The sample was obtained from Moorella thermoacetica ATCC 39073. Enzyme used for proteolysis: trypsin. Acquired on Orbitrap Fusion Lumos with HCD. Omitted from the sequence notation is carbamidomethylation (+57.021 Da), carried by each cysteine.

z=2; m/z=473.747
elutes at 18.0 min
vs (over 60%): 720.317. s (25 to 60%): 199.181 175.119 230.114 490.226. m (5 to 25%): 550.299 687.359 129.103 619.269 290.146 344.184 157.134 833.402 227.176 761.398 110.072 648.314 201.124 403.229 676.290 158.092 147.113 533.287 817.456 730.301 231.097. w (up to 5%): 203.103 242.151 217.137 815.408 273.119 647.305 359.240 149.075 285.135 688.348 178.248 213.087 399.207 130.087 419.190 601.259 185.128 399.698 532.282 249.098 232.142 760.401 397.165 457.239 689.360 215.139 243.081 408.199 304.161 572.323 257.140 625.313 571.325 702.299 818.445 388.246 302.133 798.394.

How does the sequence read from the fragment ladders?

Precursor (2+) at m/z 473.747: neutral mass 945.479 Da.

y series, C-terminal residue first, counted from water plus a proton (19.018):
y1 175.119: +156.101 = R
y2 290.146: +115.027 = D
y3 419.190: +129.044 = E
y4 490.226: +71.036 = A
y5 619.269: +129.043 = E
y6 720.317: +101.048 = T
y7 833.402: +113.085 = L/I
Difference between MH+ and the last y ion: 113.08 = L/I

LITEAEDR matches; calculated mass 945.477 Da. Telling L from I takes more than these masses.

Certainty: secure
Fragment assignments:
ion	m/z
y1-NH3	158.092
y1	175.119
a2	199.181
internal TE-CO	203.103
internal TE-H2O	213.087
internal IT	215.139
b2	227.176
internal TE	231.097
y2-NH3	273.119
y2	290.146
internal TEA	302.133
internal ITE	344.184
y7-H2O++	408.199
y3	419.190
y4	490.226
y5-H2O	601.259
y5	619.269
y6	720.317
y7	833.402
Probable co-eluting peptide: MQHFIDR [z=2] - b3 397.165, y3 403.229, y4 550.299, y5 687.359